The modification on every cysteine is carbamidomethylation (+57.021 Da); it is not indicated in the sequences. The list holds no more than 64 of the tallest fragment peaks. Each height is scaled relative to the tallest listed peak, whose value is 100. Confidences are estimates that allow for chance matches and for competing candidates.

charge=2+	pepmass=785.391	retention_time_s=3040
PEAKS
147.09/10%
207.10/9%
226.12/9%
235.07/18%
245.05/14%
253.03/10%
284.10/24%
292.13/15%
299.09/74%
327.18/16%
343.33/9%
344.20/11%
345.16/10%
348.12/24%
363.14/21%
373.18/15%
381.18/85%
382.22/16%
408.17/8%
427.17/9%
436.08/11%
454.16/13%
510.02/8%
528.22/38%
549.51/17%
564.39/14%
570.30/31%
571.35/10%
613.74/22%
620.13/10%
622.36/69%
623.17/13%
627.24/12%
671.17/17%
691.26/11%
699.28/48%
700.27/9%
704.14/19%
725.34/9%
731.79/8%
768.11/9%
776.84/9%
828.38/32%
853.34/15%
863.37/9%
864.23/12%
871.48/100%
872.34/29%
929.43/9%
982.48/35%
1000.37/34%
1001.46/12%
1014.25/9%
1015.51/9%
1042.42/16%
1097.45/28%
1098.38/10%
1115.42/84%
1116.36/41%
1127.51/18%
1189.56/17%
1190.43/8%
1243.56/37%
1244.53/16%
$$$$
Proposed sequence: YYKDEPFVFPHK
How sure: 99%
Molecular formula: C78H104N16O19; Monoisotopic mass: 1568.7664 Da; Share of listed intensity explained: 66%; Bonds covered: 9 of 11; Protein's organism: Filifactor alocis; Measured neutral mass: 1568.767 Da
Ion assignments: {"147.09": "y1", "284.10": "y2", "381.18": "y3", "528.22": "y4", "627.24": "y5", "871.48": "y7", "1000.37": "y8", "1115.42": "y9", "1243.56": "y10", "622.36": "y10++", "327.18": "b2", "570.30": "b4", "699.28": "b5", "1042.42": "b8", "1189.56": "b9", "363.14": "y3-H2O", "1097.45": "y9-H2O", "299.09": "a2", "427.17": "a3", "671.17": "a5", "382.22": "y3 iso1", "571.35": "b4 iso1", "700.27": "b5 iso1", "872.34": "y7 iso1", "1001.46": "y8 iso1", "1098.38": "y9-H2O iso1", "1116.36": "y9 iso1", "1190.43": "b9 iso1", "1244.53": "y10 iso1"}

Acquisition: Species sampled: Filifactor alocis. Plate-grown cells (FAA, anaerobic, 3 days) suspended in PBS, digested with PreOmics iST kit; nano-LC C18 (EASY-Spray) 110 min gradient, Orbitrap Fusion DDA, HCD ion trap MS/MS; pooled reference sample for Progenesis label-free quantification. Sample details: material: cells; medium: fastidious anaerobe agar; time: 3 days; extract: tryptic digest (PreOmics iST). The sample was digested using trypsin. Instrument used: Orbitrap Fusion. Fragmentation used: HCD. Low-resolution MS/MS; allow 0.5 m/z on fragment masses.